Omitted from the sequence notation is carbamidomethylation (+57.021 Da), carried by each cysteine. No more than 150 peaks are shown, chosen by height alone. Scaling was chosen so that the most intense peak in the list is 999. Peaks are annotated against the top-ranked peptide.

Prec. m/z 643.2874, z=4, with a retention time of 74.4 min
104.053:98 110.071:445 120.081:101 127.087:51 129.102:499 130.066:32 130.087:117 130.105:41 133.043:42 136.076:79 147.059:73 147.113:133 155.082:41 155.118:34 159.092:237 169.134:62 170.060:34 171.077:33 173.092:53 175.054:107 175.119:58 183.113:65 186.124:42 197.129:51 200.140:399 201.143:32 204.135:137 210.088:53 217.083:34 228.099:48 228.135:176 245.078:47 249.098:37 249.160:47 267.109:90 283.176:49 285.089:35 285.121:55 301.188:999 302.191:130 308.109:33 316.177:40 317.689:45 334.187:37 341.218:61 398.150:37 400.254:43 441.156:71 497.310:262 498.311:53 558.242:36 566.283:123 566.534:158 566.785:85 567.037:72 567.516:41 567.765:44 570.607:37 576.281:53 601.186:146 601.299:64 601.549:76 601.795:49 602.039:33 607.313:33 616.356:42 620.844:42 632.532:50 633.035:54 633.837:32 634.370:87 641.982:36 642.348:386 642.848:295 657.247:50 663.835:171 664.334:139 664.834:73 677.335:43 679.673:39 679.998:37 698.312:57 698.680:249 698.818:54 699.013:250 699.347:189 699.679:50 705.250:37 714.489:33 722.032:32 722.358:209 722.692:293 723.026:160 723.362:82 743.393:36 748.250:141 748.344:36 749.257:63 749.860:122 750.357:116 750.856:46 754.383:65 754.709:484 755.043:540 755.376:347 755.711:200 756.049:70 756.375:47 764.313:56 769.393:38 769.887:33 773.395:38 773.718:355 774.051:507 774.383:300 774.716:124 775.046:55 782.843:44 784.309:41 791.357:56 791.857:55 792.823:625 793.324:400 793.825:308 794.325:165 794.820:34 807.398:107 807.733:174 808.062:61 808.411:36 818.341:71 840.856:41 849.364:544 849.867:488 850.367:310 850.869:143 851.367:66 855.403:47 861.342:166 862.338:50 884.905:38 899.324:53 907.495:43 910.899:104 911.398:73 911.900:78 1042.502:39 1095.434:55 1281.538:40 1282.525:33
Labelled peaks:
104.053,imm(M)
110.071,imm(H)
120.081,imm(F)
129.102,y1-H2O
130.087,y1-NH3
130.105,y1-H2O 13C
133.043,imm(C(cam))
147.059,a1
147.113,y1
159.092,imm(W)
175.054,b1
186.124,y2-H2O
204.135,y2
249.160,y5 2+
283.176,y3-H2O
301.188,y3
302.191,y3 13C
317.689,y6 2+
334.187,internal HPV
400.254,y4
441.156,b3
497.310,y5
498.311,y5 13C
567.516,y18 4+
567.765,y10-NH3 2+
570.607,y14 3+
576.281,y10 2+
601.186,b4
634.370,y6
698.312,y12 2+
698.818,y12 2+ 13C
748.250,b5
749.257,b5 13C
782.843,y13-NH3 2+
791.357,y13 2+
791.857,y13 2+ 13C
855.403,y14 2+
861.342,b6
862.338,b6 13C
Best hit: (+43.01)-MEHCFLKWDEDECIHPVPGK
Certainty: 0.85
Alternatives: anything else (confidence 0.15)
Modified residues: carbamylation on the N-terminus
Calculated monoisotopic mass: 2569.1188 Da
Error: +0.6 ppm
Share of listed intensity explained: 27%
Backbone bonds with an ion: 15 of 19
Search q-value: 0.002
Protein match: Fibrillin-2 (Fbn2, Q61555)
Species: Mus musculus
Observed mass: 2569.120 Da

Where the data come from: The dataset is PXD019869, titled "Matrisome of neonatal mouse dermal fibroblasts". The sample derives from Mus musculus. Sample details: material: extracellular matrix deposited by neonatal dermal fibroblasts; genotype: wild type; extract: decellularized matrix, urea solubilized, deglycosylated, Lys-C/trypsin digest. The peptides come from proteins digested with trypsin. Measurements were performed with LTQ Orbitrap Velos as the instrument.